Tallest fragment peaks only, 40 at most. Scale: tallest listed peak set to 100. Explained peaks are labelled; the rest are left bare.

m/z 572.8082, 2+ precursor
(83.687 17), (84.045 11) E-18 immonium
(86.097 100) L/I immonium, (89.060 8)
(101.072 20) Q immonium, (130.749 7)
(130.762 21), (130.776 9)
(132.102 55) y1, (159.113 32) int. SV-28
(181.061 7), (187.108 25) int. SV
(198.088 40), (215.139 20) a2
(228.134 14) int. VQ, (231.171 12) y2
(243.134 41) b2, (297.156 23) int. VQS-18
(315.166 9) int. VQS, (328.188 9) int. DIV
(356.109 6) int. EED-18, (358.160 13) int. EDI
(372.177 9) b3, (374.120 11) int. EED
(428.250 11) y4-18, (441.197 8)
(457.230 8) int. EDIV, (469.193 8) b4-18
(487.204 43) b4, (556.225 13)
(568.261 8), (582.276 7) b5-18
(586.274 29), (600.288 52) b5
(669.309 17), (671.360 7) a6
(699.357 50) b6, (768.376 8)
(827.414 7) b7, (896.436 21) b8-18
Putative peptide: IEEDIVQSVL
Probability: 0.99
Modified residues: none | Elemental formula: C50H85N11O19 | Calculated monoisotopic mass: 1143.6023 Da | Mass error: -0.4 ppm | Intensity explained: 76% | Cleavages seen: 8 of 9 | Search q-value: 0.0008

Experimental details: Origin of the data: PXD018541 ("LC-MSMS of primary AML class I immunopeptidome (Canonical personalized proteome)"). Source species: Homo sapiens. Sample conditions: material: leukemic blasts; clinical group: acute myeloid leukemia; extract: MHC class I peptides. Take into account that no protease digestion was applied to these peptides. Run on Q Exactive HF.